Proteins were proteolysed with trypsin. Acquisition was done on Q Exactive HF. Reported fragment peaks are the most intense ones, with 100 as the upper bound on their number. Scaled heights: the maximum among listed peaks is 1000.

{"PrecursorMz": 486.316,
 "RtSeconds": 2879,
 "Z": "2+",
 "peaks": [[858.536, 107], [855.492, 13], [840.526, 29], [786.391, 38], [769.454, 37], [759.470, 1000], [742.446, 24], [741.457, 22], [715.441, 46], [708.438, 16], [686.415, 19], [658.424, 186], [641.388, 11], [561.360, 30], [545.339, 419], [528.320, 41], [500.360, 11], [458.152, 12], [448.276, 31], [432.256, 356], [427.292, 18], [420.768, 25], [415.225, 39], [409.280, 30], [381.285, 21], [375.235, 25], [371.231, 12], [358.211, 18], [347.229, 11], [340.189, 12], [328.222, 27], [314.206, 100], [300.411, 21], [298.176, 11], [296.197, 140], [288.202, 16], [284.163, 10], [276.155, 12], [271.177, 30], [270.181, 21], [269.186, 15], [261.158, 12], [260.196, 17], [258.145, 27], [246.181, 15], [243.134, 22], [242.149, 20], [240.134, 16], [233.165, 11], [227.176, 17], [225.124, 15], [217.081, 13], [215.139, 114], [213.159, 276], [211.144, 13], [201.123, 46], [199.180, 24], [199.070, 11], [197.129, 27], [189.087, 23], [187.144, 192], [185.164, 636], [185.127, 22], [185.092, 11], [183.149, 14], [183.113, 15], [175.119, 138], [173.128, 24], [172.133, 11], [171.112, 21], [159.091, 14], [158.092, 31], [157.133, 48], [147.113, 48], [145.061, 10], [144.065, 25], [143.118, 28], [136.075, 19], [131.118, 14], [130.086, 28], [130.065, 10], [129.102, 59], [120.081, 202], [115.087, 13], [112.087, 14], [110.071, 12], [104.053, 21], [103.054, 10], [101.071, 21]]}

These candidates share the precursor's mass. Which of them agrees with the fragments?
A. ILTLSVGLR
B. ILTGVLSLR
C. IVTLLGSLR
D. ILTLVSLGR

Best fit: C
Matched b and y ions per candidate: 5 for A, 6 for B, 11 for C and 5 for D.

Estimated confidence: near certain, 99%
What each peak is:
ion	m/z
R-NH3 immonium	112.087
internal-LG-CO	143.118
internal-GS	145.061
y1-NH3	158.092
internal-LG	171.112
internal-VT-CO	173.128
y1	175.119
internal-VT-H2O	183.113
a2	185.164
internal-TL-CO	187.144
internal-TL-H2O	197.129
internal-LL-CO	199.180
internal-VT	201.123
b2	213.159
internal-TL	215.139
internal-LL	227.176
internal-LGS-H2O	240.134
internal-LGS	258.145
y2-NH3	271.177
y2	288.202
b3-H2O	296.197
b3	314.206
internal-TLL	328.222
y3-NH3	358.211
y7-H2O++	371.231
y3	375.235
b4-H2O	409.280
y4-NH3	415.225
y8-H2O++	420.768
b4	427.292
y4	432.256
y5	545.339
y6	658.424
y7-H2O	741.457
y7-NH3	742.446
y7	759.470
y8-H2O	840.526
y8	858.536